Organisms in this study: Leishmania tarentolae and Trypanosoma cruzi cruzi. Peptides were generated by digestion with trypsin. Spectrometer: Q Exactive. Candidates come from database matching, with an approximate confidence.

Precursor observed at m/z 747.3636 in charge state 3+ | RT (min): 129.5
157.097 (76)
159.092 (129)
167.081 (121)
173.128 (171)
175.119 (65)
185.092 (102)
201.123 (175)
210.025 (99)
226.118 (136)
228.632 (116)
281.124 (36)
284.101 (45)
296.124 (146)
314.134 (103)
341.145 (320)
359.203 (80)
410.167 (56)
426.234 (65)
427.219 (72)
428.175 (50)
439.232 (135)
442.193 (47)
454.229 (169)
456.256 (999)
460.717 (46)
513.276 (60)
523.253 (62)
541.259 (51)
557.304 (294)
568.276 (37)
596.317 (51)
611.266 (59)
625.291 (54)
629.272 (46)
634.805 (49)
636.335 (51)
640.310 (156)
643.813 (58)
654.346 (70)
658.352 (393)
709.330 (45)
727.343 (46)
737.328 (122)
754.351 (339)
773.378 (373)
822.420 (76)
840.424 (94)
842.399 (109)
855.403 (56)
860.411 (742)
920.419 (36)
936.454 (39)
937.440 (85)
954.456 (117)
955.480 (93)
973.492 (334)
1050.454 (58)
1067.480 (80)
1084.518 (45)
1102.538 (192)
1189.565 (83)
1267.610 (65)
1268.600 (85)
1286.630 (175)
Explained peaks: 157.097 [PS-28 internal]; 159.092 [imm. W]; 167.081 [PS-18 internal]; 173.128 [a2]; 175.119 [y1]; 185.092 [PS internal]; 201.123 [b2]; 226.118 [PQ internal]; 228.632 [y4^2+]; 296.124 [PSE-18 internal]; 314.134 [PSE internal]; 341.145 [PQD internal]; 359.203 [y3]; 426.234 [b4]; 427.219 [PSEL internal]; 428.175 [NPSE internal]; 439.232 [y4-17]; 442.193 [TPQD internal]; 454.229 [PQDL internal]; 456.256 [y4]; 523.253 [b5-18]; 541.259 [b5]; 557.304 [y5]; 634.805 [y12-18^2+]; 636.335 [b6-18]; 640.310 [PQDLW internal]; 643.813 [y12^2+]; 654.346 [b6]; 658.352 [y6]; 754.351 [PQDLWN internal]; 773.378 [y7]; 822.420 [b7-18]; 840.424 [b7]; 842.399 [y8-18]; 860.411 [y8]; 936.454 [b8-18]; 937.440 [b8-17]; 955.480 [y9-18]; 973.492 [y9]; 1084.518 [y10-18]; 1102.538 [y10]; 1189.565 [y11]; 1268.600 [y12-18]; 1286.630 [y12]
Putative peptide: VTPQDLWNPSELSDTTPPSR (99%)
Modifications: none | Calculated monoisotopic mass: 2239.0757 Da | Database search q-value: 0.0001 | Measured neutral mass: 2239.069 Da | Residues whose order the peaks leave open: V1-T2, P3-Q4, P18-S19